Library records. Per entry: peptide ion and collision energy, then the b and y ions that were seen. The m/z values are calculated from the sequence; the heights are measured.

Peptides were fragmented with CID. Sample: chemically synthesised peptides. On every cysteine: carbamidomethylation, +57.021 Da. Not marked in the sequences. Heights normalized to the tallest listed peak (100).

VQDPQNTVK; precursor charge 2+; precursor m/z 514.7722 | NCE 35
'228.134' '29' b2,
'343.161' '26' b3,
'343.695' '4' y6^2,
'347.229' '2' y3,
'401.209' '2' y7^2,
'461.272' '2' y4,
'465.238' '15' y8^2,
'568.273' '2' b5,
'682.315' '2' b6,
'686.383' '47' y6,
'783.363' '3' b7,
'801.410' '100' y7,
'882.432' '5' b8

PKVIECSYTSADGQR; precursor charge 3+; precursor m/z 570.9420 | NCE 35
'175.119' '2' y1,
'226.155' '11' b2,
'238.117' '1' y4^2,
'273.635' '1' y5^2,
'284.179' '1' b5^2,
'303.178' '2' y2,
'317.151' '7' y6^2,
'325.223' '4' b3,
'360.199' '30' y3,
'364.194' '2' b6^2,
'367.675' '20' y7^2,
'407.710' '7' b7^2,
'438.307' '11' b4,
'449.207' '7' y8^2,
'475.226' '100' y4,
'489.242' '48' b8^2,
'539.766' '57' b9^2,
'546.263' '62' y5,
'583.282' '9' b10^2,
'618.800' '15' b11^2,
'633.295' '69' y6,
'637.259' '6' y11^2,
'676.314' '36' b12^2,
'693.801' '5' y12^2,
'704.824' '4' b13^2,
'727.381' '7' b6,
'734.343' '94' y7,
'743.336' '10' y13^2,
'768.854' '6' b14^2,
'807.383' '3' y14^2,
'814.413' '9' b7,
'897.406' '8' y8,
'977.476' '16' b8,
'984.438' '2' y9,
'1078.524' '6' b9

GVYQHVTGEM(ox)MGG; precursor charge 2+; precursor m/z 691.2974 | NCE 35
'264.101' '9' y3,
'320.160' '2' b3,
'393.201' '2' b7^2,
'411.137' '27' y4,
'448.219' '3' b4,
'486.233' '2' b9^2,
'531.721' '2' y10^2,
'540.179' '5' y5,
'559.750' '59' b10^2,
'585.278' '11' b5,
'597.201' '39' y6,
'613.252' '28' y11^2,
'625.271' '98' b11^2,
'653.781' '100' b12^2,
'662.787' '2' y12^2,
'684.346' '8' b6,
'698.248' '6' y7,
'785.394' '61' b7,
'797.317' '8' y8,
'842.416' '12' b8,
'934.376' '13' y9,
'971.458' '49' b9,
'1062.434' '5' y10,
'1118.494' '36' b10,
'1225.498' '3' y11

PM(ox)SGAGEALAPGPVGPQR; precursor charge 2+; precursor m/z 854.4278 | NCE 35
'332.127' '2' b3,
'400.230' '2' y3,
'457.252' '9' y4,
'460.186' '3' b5,
'517.208' '1' b6,
'531.806' '1' y11^2,
'624.838' '2' y13^2,
'646.250' '7' b7,
'653.373' '7' y6,
'710.394' '4' y7,
'717.287' '6' b8,
'732.384' '2' y16^2,
'807.447' '100' y8,
'830.371' '13' b9,
'878.484' '32' y9,
'901.408' '30' b10,
'991.568' '13' y10,
'1055.483' '1' b12,
'1062.605' '14' y11,
'1191.648' '2' y12,
'1248.670' '7' y13,
'1251.604' '7' b14,
'1319.707' '2' y14,
'1376.728' '2' y15,
'1463.760' '6' y16

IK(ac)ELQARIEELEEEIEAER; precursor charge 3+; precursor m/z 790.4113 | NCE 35
'284.197' '18' b2,
'304.162' '9' y2,
'375.199' '26' y3,
'413.239' '16' b3,
'438.209' '2' y7^2,
'441.264' '8' b7^2,
'497.806' '6' b8^2,
'504.241' '56' y4,
'526.324' '7' b4,
'559.272' '2' y9^2,
'562.327' '18' b9^2,
'617.325' '63' y5,
'626.848' '67' b10^2,
'654.382' '5' b5,
'683.390' '47' b11^2,
'688.315' '1' y11^2,
'725.419' '7' b6,
'746.368' '56' y6,
'747.912' '61' b12^2,
'812.433' '41' b13^2,
'822.907' '14' y13^2,
'858.426' '21' y14^2,
'875.411' '79' y7,
'876.954' '71' b14^2,
'881.520' '6' b7,
'922.455' '25' y15^2,
'933.496' '46' b15^2,
'978.997' '47' y16^2,
'994.604' '8' b8,
'998.018' '48' b16^2,
'1004.453' '54' y8,
'1033.536' '28' b17^2,
'1043.519' '100' y17^2,
'1098.057' '26' b18^2,
'1117.537' '15' y9,
'1123.647' '10' b9,
'1128.571' '12' y18^2,
'1246.580' '10' y10,
'1252.690' '14' b10,
'1365.774' '12' b11,
'1375.622' '4' y11,
'1488.706' '2' y12,
'1494.816' '5' b12,
'1623.859' '2' b13

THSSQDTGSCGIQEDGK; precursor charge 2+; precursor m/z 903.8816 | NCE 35
'319.161' '12' y3,
'326.146' '9' b3,
'413.178' '2' b4,
'448.204' '14' y4,
'525.730' '1' y10^2,
'541.237' '13' b5,
'559.712' '19' b11^2,
'576.262' '22' y5,
'656.263' '54' b6,
'680.283' '1' b13^2,
'689.346' '6' y6,
'746.368' '25' y7,
'757.311' '15' b7,
'784.828' '15' y15^2,
'802.318' '4' b15^2,
'814.333' '10' b8,
'830.829' '4' b16^2,
'853.358' '17' y16^2,
'906.399' '1' y8,
'993.431' '16' y9,
'1050.452' '33' y10,
'1061.395' '14' b10,
'1118.417' '5' b11,
'1151.500' '89' y11,
'1231.501' '55' b12,
'1266.527' '38' y12,
'1359.559' '29' b13,
'1394.585' '10' y13,
'1481.617' '35' y14,
'1488.602' '22' b14,
'1568.649' '100' y15,
'1603.629' '40' b15,
'1660.650' '2' b16

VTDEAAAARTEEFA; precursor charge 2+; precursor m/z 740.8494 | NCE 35
'237.123' '8' y2,
'316.150' '3' b3,
'366.166' '4' y3,
'443.225' '1' b9^2,
'445.193' '2' b4,
'493.749' '1' b10^2,
'495.209' '3' y4,
'516.230' '8' b5,
'558.270' '3' b11^2,
'587.267' '15' b6,
'596.256' '10' y5,
'622.791' '39' b12^2,
'640.791' '5' y12^2,
'658.304' '16' b7,
'691.315' '3' y13^2,
'696.326' '100' b13^2,
'729.341' '9' b8,
'752.357' '29' y6,
'823.394' '32' y7,
'885.442' '21' b9,
'894.432' '25' y8,
'965.469' '19' y9,
'986.490' '13' b10,
'1036.506' '9' y10,
'1115.533' '20' b11,
'1165.548' '2' y11,
'1244.575' '46' b12,
'1280.575' '3' y12

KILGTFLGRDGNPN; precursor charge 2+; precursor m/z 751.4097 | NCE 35
'230.114' '36' y2,
'242.186' '5' b2,
'355.270' '13' b3,
'401.178' '8' y4,
'412.292' '5' b4,
'495.244' '10' y9^2,
'513.340' '10' b5,
'516.205' '8' y5,
'551.324' '10' b10^2,
'579.835' '3' b11^2,
'630.820' '8' y12^2,
'636.857' '64' b12^2,
'660.408' '21' b6,
'672.306' '18' y6,
'685.383' '74' b13^2,
'687.362' '18' y13^2,
'729.327' '100' y7,
'773.492' '28' b7,
'830.513' '8' b8,
'842.411' '51' y8,
'986.615' '23' b9,
'989.480' '56' y9,
'1090.528' '23' y10,
'1101.641' '41' b10,
'1147.549' '72' y11,
'1158.663' '10' b11,
'1260.633' '85' y12,
'1272.706' '87' b12,
'1373.717' '21' y13

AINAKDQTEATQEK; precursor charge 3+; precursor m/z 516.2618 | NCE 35
'185.128' '5' b2,
'404.214' '3' y3,
'421.722' '1' b8^2,
'486.243' '3' b9^2,
'498.303' '3' b5,
'505.262' '5' y4,
'525.241' '1' y9^2,
'576.299' '6' y5,
'681.828' '100' y12^2,
'705.341' '3' y6,
'806.389' '1' y7

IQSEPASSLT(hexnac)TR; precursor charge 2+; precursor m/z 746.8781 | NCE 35
'242.150' '30' b2,
'276.167' '3' y2,
'329.182' '9' b3,
'458.225' '42' b4,
'518.269' '2' y8^2,
'580.294' '15' y3,
'582.791' '2' y9^2,
'626.314' '7' b6,
'690.336' '4' y11^2,
'693.378' '4' y4,
'713.346' '6' b7,
'780.410' '9' y5,
'800.378' '3' b8,
'867.442' '10' y6,
'913.463' '7' b9,
'938.479' '2' y7,
'1035.532' '100' y8,
'1164.574' '7' y9,
'1217.590' '2' b10,
'1251.606' '49' y10

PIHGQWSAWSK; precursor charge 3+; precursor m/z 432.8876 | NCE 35
'147.113' '12' y1,
'174.605' '12' b3^2,
'211.144' '26' b2,
'234.145' '18' y2,
'246.134' '6' y4^2,
'267.145' '24' b5^2,
'289.650' '6' y5^2,
'348.203' '24' b3,
'360.185' '56' b6^2,
'382.690' '32' y6^2,
'403.701' '41' b7^2,
'405.224' '35' b4,
'420.224' '50' y3,
'439.219' '3' b8^2,
'446.719' '3' y7^2,
'491.261' '68' y4,
'532.259' '6' b9^2,
'533.283' '35' b5,
'543.759' '9' y9^2,
'575.775' '38' b10^2,
'578.293' '100' y5,
'600.301' '21' y10^2,
'719.362' '32' b6,
'764.373' '44' y6,
'877.432' '6' b8

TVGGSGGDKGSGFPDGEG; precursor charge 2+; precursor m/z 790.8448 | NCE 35
'474.183' '68' y5,
'554.257' '1' b13^2,
'590.249' '1' y13^2,
'602.783' '3' b14^2,
'621.251' '6' y6,
'631.268' '4' b8,
'633.765' '1' y14^2,
'660.297' '8' b15^2,
'662.276' '2' y15^2,
'678.273' '7' y7,
'688.807' '5' b16^2,
'690.787' '35' y16^2,
'740.321' '2' y17^2,
'753.329' '34' b17^2,
'759.363' '7' b9,
'765.305' '3' y8,
'816.385' '3' b10,
'822.326' '5' y9,
'903.417' '10' b11,
'950.421' '4' y10,
'960.438' '6' b12,
'1065.448' '2' y11,
'1107.506' '100' b13,
'1122.470' '3' y12,
'1179.491' '6' y13,
'1266.523' '2' y14,
'1319.586' '3' b15,
'1323.545' '1' y15,
'1380.566' '8' y16